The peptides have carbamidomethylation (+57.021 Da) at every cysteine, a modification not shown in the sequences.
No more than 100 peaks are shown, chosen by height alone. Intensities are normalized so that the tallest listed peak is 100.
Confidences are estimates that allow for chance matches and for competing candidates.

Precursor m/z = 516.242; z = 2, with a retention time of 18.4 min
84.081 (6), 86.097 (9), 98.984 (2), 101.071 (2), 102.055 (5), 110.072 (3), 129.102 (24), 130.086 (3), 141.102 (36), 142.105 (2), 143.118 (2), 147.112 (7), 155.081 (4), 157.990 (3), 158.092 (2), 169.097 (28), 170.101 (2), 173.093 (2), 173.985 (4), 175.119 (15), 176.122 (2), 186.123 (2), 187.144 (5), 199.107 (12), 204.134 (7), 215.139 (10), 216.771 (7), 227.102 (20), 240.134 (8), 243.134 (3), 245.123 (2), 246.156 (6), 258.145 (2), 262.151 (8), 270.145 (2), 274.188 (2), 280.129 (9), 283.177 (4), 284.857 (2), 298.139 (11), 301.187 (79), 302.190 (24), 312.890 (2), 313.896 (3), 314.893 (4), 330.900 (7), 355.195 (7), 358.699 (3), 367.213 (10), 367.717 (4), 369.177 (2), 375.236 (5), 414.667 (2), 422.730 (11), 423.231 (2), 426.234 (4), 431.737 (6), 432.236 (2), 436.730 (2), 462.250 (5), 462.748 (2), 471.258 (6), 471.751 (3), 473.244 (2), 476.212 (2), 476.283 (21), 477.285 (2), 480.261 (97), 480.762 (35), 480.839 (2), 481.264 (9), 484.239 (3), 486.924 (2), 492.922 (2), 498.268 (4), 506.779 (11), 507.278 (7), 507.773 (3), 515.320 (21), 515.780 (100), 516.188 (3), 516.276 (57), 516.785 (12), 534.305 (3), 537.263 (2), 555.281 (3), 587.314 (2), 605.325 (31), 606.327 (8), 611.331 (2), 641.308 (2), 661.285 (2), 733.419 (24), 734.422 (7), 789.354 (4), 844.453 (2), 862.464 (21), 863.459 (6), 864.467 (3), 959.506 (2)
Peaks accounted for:
m/z 175.119: y1 +R
m/z 246.156: y2 +A
m/z 476.212: y4 +DD
m/z 661.285: y6 +AN
m/z 789.354: y7 +Q
m/z 243.134: b2 +LE
m/z 158.092: y1-NH3
m/z 215.139: a2
m/z 86.097: imm(L/I)
m/z 101.071: imm(Q)
m/z 102.055: imm(E)
m/z 176.122: y1 13C
ID: LEQANDDAR 90%
Modifications: none; Formula: C40H66N14O18; Theoretical neutral mass: 1030.4680 Da; Intensity explained: 6%; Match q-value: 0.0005; Precursor neutral mass: 1030.469 Da; Residues whose order the peaks leave open: L1-E2, A4-N5

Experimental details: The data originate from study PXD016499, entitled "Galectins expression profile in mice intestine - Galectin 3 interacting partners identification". Organism: Mus musculus. Sample details: strain: C57BL/6; material: jejunum enterocytes. Peptides were generated by digestion with trypsin. Fragmented using HCD.